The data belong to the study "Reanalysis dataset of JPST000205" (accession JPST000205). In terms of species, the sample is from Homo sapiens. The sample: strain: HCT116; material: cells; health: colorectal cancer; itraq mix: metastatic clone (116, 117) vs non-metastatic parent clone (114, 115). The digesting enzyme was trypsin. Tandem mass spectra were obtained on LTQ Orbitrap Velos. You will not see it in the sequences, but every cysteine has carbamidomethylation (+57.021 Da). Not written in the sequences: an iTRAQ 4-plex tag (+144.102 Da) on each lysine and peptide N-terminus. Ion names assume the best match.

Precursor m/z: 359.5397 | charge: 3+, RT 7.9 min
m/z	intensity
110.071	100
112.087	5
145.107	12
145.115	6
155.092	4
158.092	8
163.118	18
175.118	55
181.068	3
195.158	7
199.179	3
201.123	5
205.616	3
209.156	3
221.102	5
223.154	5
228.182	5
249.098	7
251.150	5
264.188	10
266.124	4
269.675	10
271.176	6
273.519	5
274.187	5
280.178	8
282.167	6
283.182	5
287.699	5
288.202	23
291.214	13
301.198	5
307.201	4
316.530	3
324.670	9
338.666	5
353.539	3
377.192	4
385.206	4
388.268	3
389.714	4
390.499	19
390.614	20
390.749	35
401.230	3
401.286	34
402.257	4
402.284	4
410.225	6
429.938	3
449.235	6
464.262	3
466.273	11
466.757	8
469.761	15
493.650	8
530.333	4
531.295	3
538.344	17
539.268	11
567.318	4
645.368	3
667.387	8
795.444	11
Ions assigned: y1 +R 175.118; y2 +L 288.202; y3 +I 401.286; y4 +H 538.344; y4(2+) 269.675; y5 +E 667.387; y6 +Q 795.444; b1 +H 282.167; b2 +Q 410.225; b2(2+) 205.616; b3 +E 539.268; b4(2+) +H 338.666; y1-17 158.092; y2-17 271.176; y6-17(2+) 389.714; prec-18(3+) 353.539; internal-HI-28 223.154; internal-HI 251.150; Imm-H 110.071; Imm-R-17 112.087; tag ion 145.107; y3 isotope 402.284
Peptide call: HQEHILR - 0.99
PTMs: only the fixed ones; Calculated monoisotopic mass: 1075.6009 Da; Precursor error: -3.3 ppm; Bonds covered: 6 of 6; Source protein: Transcription intermediary factor 1-beta (TRIM28, Q13263); Organism: Homo sapiens